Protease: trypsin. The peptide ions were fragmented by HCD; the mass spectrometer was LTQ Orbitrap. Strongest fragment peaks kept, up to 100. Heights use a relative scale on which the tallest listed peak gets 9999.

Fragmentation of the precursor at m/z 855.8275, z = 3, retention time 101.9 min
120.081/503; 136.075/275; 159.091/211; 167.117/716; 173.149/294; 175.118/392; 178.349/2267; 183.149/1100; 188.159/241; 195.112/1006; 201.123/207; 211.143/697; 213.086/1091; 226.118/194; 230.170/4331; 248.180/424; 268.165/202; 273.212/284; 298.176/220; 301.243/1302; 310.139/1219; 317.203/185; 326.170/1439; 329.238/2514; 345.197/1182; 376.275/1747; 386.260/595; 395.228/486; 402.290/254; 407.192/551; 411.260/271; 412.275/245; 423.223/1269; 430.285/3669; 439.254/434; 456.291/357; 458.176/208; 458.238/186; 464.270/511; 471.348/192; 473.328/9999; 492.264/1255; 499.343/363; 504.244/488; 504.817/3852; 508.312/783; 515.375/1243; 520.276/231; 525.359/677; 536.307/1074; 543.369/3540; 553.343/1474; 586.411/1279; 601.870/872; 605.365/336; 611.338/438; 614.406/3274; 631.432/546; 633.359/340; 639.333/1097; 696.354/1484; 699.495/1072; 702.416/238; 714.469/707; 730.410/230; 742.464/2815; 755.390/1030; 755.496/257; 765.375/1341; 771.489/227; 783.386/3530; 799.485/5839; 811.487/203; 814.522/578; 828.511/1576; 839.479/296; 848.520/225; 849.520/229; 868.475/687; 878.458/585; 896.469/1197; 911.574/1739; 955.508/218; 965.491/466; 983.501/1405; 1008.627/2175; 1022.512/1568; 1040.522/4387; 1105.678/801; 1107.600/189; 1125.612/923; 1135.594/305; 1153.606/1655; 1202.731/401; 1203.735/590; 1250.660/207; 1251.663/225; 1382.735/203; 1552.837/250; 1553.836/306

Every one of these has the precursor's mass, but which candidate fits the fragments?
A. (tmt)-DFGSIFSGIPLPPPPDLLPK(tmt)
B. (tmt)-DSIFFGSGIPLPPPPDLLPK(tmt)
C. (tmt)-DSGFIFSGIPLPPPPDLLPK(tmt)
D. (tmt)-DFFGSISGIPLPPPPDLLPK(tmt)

Chosen: D ((tmt)-DFFGSISGIPLPPPPDLLPK(tmt)).

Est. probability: 99%
Annotation: immonium F 120.081, internal-PP-CO 167.117, internal-IP-CO 183.149, internal-PP 195.112, internal-SI 201.123, internal-IP 211.143, internal-PD 213.086, whole tag 230.170, internal-GIP 268.165, internal-PPD 310.139, a1 317.203, internal-PDL 326.170, b1 345.197, y1 376.275, internal-PPPD 407.192, internal-PPDL 423.223, internal-PDLL 439.254, y6^2 456.291, a2 464.270, y2 473.328, b2 492.264, internal-PPPPD 504.244, y7^2 504.817, internal-PPPDL 520.276, internal-PPDLL 536.307, y8^2 553.343, y3 586.411, y9^2 601.870, a3 611.338, internal-PPPDLL 633.359, b3 639.333, b4 696.354, y4 699.495, a5 755.390, b5-H2O 765.375, b5 783.386, y5 814.522, a6 868.475, b6-H2O 878.458, b6 896.469, y6 911.574, a7 955.508, b7-H2O 965.491, b7 983.501, y7 1008.627, b8-H2O 1022.512, b8 1040.522, y8 1105.678, a9 1125.612, b9-H2O 1135.594, b9 1153.606, y9 1202.731, y9+i 1203.735, b10 1250.660, b10+i 1251.663